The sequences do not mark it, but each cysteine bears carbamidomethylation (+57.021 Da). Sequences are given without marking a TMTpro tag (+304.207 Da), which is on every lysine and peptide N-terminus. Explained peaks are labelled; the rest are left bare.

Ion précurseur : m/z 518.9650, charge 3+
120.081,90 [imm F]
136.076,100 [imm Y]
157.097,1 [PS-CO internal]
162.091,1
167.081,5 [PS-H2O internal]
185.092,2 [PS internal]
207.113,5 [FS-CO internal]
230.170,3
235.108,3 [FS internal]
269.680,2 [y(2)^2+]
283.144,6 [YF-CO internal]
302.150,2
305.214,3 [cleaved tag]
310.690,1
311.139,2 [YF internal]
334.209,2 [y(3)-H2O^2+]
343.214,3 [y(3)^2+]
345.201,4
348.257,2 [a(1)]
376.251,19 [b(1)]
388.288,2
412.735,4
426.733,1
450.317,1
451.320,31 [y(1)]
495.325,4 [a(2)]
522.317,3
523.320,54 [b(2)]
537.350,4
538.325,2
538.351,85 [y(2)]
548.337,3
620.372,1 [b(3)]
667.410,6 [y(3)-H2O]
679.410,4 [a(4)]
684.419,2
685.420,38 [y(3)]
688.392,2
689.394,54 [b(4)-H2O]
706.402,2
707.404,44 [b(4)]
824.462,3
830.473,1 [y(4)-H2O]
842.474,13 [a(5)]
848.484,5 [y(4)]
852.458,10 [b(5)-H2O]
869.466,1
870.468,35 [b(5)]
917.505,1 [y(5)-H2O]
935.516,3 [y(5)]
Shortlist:
  AFPSYFSK (prob. 99%)
PTMs: only the fixed ones
Share of listed intensity explained: 94%
Backbone bonds with an ion: 7 of 7
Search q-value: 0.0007
Protein match: Cytochrome b-c1 complex subunit 8 (Uqcrq, Q9CQ69)
Position in protein: 26-33
Organism: Mus musculus
Measured neutral mass: 1553.873 Da
Stretches of unproven order: none

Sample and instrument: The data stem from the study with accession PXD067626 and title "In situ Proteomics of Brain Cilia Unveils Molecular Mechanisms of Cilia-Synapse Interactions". Species: Mus musculus. Experimental condition: extract: streptavidin-enriched biotinylated proteins; fraction: fraction 11. The peptides result from digestion with trypsin. Note that fragmentation was by HCD.